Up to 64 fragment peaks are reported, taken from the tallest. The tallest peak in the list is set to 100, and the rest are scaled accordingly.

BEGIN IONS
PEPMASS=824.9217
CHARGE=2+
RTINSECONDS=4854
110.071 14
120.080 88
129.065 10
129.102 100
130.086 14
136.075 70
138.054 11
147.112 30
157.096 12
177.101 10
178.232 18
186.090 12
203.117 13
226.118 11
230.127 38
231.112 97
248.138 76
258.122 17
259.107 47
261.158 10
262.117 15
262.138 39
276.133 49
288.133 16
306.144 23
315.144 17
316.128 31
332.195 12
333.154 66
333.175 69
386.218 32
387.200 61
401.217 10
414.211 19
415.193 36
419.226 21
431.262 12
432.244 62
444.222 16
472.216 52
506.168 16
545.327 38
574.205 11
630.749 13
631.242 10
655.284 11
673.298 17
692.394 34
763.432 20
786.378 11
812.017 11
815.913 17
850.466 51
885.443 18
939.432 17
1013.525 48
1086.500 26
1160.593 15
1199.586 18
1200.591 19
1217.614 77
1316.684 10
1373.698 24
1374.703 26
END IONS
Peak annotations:
- 147.112: y1
- 262.138: y2
- 333.175: y3
- 432.244: y4
- 545.327: y5
- 692.394: y6
- 763.432: y7
- 850.466: y8
- 1013.525: y9
- 1160.593: y10
- 1373.698: y13
- 276.133: b2
- 333.154: b3
- 129.102: y1-18
- 130.086: y1-17
- 258.122: b2-18
- 259.107: b2-17
- 315.144: b3-18
- 316.128: b3-17
- 414.211: b4-18
- 415.193: b4-17
- 472.216: b5-17
- 939.432: b9-18
- 1086.500: b10-18
- 1199.586: b11-18
- 248.138: a2
- 815.913: parent-18(2+)
- 157.096: int(GV)
- 261.158: int(FL)
- 288.133: int(SAF-18)
- 306.144: int(SAF)
- 332.195: int(AFL)
- 419.226: int(SAFL)
- 431.262: int(AFLV)
- 120.080: imm. F
- 136.075: imm. Y
- 1200.591: b11-18 M+1
- 1374.703: y13 M+1
Assignment: QFGVGFYSAFLVADK
Reliability: 99%
Alternatives: none
PTMs: none; Chemical formula: C80H113N17O21; Monoisotopic mass: 1647.8297 Da; Cleavages seen: 12 of 14; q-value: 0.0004; Organism: Homo sapiens; Neutral mass: 1647.829 Da; Stretches of unproven order: Q1-F2, V4-G5

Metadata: Species sampled: Homo sapiens. Experimental condition: material: tumor tissue; clinical group: clear cell renal cell carcinoma; extract: HLA class II peptides (Tü39 and L243 immunoprecipitation). Note that the peptides were measured with no protease digestion. Which instrument and fragmentation? LTQ Orbitrap and HCD.